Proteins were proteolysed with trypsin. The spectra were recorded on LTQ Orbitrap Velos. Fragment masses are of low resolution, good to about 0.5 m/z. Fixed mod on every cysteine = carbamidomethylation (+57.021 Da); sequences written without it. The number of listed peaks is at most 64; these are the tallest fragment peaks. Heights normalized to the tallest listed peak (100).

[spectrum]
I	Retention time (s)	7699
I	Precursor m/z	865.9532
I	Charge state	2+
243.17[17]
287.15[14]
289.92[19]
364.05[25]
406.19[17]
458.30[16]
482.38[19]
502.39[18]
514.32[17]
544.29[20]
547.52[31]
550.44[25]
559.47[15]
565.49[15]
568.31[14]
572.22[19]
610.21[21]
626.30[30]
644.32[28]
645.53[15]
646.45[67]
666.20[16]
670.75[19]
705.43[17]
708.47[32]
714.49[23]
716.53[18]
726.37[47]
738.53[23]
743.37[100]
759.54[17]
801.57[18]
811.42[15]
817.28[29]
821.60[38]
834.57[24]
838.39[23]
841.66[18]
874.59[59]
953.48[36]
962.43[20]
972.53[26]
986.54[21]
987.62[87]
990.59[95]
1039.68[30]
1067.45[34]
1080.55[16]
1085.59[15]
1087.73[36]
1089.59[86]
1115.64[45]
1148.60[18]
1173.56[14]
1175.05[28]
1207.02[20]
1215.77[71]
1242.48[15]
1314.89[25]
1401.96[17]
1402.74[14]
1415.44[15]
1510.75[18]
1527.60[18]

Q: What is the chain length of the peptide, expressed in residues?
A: 17 amino acid residues.

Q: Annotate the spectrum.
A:
- y5, 502.39
- y6, 559.47
- y7, 646.45
- a7, 716.53
- b7-H2O, 726.37
- y8, 759.54
- y9, 874.59
- b9, 972.53
- y10, 987.62
- b10, 1085.59
- y12, 1215.77
- y13, 1314.89
- y14, 1401.96
- b15-NH3, 1510.75

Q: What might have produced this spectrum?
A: NNTSVEVIDLSGNAIGK
Probability: 99%
Lower-ranked matches: n/a